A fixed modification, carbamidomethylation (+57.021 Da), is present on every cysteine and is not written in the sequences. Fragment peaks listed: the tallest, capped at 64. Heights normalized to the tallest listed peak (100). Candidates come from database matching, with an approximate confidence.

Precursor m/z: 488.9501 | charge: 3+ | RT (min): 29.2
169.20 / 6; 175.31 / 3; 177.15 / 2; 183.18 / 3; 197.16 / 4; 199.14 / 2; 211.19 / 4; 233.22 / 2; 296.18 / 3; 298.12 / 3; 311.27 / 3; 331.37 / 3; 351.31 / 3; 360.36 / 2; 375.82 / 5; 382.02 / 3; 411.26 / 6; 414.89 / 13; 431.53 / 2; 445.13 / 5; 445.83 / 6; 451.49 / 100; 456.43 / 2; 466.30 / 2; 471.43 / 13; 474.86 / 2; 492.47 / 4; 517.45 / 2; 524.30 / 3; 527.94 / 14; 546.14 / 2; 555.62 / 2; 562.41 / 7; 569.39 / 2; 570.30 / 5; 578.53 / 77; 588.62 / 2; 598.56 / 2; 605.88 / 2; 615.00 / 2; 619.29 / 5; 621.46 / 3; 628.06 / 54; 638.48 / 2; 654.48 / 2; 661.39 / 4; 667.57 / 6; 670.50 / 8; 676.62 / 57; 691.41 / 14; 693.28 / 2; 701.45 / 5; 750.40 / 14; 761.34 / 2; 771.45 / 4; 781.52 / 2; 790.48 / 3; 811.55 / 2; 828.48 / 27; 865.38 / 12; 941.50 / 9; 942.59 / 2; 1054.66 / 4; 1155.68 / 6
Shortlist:
* LPVTLIHEMQKR | 0.99
Formula: C65H113N19O17S | Matched intensity: 72% | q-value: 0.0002 | Observed mass: 1463.828 Da
Peaks accounted for: y11+++ 451.49, y9++ 578.53, y11++ 676.62, y10++ 628.06, y6 828.48, y5 691.41, y8++ 527.94, y7++ 471.43, y6++ 414.89, y7 941.50, y4 562.41, b4 411.26, y9 1155.68, y8 1054.66, b2 211.19, a2 183.18, y1 175.31, b5 524.30, y7 isotope 942.59

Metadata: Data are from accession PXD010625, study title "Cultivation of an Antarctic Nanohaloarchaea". Enzymatic digestion was performed using trypsin. Data acquired on Orbitrap Fusion Lumos. Fragments were measured at unit resolution, so match them within 0.5 m/z.